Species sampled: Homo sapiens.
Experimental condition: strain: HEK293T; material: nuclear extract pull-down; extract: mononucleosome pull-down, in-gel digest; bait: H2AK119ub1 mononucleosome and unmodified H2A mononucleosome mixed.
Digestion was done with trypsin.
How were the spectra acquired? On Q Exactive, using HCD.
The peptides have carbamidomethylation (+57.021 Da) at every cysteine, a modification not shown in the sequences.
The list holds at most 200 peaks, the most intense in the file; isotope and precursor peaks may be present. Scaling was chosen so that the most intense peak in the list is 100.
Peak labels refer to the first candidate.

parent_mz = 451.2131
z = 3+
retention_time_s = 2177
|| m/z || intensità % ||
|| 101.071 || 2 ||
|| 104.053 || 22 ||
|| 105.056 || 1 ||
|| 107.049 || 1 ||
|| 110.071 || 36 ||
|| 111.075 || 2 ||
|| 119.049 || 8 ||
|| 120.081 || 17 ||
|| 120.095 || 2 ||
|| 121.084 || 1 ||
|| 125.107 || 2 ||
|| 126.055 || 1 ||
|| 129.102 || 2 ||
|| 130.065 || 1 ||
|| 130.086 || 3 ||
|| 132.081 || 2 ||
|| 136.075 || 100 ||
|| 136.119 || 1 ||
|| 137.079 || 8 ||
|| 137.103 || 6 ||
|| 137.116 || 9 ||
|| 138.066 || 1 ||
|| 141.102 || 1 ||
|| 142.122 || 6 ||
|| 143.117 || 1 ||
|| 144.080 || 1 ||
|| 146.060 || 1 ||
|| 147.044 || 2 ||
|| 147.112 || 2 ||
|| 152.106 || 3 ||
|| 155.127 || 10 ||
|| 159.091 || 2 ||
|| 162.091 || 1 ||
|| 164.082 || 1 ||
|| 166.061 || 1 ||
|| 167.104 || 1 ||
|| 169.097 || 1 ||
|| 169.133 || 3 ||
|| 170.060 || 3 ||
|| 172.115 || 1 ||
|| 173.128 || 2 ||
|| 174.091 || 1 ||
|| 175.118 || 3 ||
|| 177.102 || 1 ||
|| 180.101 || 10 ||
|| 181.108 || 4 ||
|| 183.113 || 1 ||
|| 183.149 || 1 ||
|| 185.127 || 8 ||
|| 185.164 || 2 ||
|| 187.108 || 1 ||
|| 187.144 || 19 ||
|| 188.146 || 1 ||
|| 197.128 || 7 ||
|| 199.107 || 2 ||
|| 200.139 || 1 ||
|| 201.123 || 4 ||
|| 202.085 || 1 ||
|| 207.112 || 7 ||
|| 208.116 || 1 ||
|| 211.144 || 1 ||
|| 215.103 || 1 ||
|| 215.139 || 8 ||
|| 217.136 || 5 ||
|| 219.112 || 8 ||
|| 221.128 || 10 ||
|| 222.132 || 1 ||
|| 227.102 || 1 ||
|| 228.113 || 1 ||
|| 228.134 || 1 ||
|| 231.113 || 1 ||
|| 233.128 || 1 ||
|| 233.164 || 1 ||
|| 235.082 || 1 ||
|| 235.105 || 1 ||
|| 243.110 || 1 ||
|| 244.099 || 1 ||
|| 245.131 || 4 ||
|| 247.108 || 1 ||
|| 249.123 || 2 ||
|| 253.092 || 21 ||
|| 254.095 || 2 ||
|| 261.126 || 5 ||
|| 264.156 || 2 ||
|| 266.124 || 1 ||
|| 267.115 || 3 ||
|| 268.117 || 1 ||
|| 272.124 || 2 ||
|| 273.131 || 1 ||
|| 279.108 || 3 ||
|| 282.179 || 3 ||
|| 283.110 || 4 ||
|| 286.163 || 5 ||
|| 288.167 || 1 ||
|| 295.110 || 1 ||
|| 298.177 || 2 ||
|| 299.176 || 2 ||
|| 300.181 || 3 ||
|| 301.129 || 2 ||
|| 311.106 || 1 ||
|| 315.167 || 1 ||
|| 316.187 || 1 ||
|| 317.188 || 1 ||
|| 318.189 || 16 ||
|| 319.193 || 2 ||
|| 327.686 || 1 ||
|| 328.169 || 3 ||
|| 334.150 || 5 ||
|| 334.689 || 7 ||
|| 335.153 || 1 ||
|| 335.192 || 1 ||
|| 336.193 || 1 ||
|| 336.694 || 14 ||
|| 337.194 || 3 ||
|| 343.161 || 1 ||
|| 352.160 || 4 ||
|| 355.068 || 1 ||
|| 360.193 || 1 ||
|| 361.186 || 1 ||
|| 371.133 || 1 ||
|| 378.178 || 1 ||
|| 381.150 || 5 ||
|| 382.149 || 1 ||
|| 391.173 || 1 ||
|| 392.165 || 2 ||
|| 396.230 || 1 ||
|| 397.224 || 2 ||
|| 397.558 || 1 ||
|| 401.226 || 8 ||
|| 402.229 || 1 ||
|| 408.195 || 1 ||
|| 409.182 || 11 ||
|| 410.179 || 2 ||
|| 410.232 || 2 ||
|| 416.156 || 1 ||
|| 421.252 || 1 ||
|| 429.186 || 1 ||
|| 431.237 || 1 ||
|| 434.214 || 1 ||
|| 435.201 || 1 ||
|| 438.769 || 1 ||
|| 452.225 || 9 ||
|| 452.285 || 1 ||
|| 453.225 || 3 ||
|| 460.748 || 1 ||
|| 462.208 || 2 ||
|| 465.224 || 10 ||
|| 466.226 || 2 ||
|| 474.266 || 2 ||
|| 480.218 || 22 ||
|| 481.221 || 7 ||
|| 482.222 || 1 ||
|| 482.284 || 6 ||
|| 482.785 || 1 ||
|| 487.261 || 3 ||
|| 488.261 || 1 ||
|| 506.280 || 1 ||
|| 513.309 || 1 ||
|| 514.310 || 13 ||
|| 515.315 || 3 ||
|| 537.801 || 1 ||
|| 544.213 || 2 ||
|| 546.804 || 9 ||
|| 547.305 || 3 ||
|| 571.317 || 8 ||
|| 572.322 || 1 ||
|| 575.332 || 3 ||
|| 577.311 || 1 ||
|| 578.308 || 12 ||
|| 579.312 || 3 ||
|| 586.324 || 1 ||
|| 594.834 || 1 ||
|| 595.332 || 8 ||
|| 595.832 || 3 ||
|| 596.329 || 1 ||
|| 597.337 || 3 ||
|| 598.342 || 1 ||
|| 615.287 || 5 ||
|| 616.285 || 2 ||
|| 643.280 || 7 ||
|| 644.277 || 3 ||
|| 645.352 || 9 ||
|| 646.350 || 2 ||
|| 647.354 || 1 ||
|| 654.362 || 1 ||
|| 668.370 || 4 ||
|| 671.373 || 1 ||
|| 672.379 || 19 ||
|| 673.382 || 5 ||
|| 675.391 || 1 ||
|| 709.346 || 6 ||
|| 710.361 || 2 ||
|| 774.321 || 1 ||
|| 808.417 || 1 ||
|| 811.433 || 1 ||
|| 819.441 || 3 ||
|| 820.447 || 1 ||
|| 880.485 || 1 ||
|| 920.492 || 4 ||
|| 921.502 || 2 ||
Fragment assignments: {"155.13": "y_1", "318.19": "y_2", "465.22": "y_3", "578.31": "y_4", "709.35": "y_5", "253.09": "b_2", "352.16": "b_3", "409.18": "b_4", "480.22": "b_5", "643.28": "b_6", "774.32": "b_7", "137.12": "y_1-H2O", "300.18": "y_2-H2O", "401.23": "y_3-CH4SO", "514.31": "y_4-CH4SO", "645.35": "y_5-CH4SO", "808.42": "y_6-CH4SO", "235.08": "b_2-H2O", "334.15": "b_3-H2O", "391.17": "b_4-H2O", "462.21": "b_5-H2O", "435.20": "b_8-H2O²⁺", "452.23": "a_5", "615.29": "a_6", "187.11": "int DV-CO", "207.11": "int AY-CO", "215.10": "int DV", "217.14": "int ML-CO", "228.13": "int VGA", "235.11": "int AY", "245.13": "int ML", "261.13": "int LM[+15.9949]", "267.12": "int YM-CO", "272.12": "int DVG", "283.11": "int M[+15.9949]Y-CO", "295.11": "int YM", "311.11": "int M[+15.9949]Y", "343.16": "int DVGA", "392.17": "int MLM[+15.9949]", "408.20": "int YML", "104.05": "imm(M)", "110.07": "imm(H)", "136.08": "imm(Y)", "105.06": "imm(M) M+1", "111.08": "imm(H) M+1", "137.08": "imm(Y) M+1", "208.12": "int AY-CO M+1", "254.10": "b_2 M+1", "268.12": "int YM-CO M+1", "319.19": "y_2 M+1", "335.15": "b_3-H2O M+1", "402.23": "y_3-CH4SO M+1", "453.23": "a_5 M+1", "466.23": "y_3 M+1", "481.22": "b_5 M+1", "482.22": "b_5 M+2", "515.32": "y_4-CH4SO M+1", "579.31": "y_4 M+1", "616.29": "a_6 M+1", "646.35": "y_5-CH4SO M+1", "647.35": "y_5-CH4SO M+2"}
Potential peptides: {"HDVGAYMLM[+15.9949]YK[+8.0142]": "99%"}
Molecular formula: C54[13C]6H90N12[15N]2O17S2 | Theoretical neutral mass: 1350.6192 Da | Error: -1.3 ppm | Residues whose order the peaks leave open: H1-D2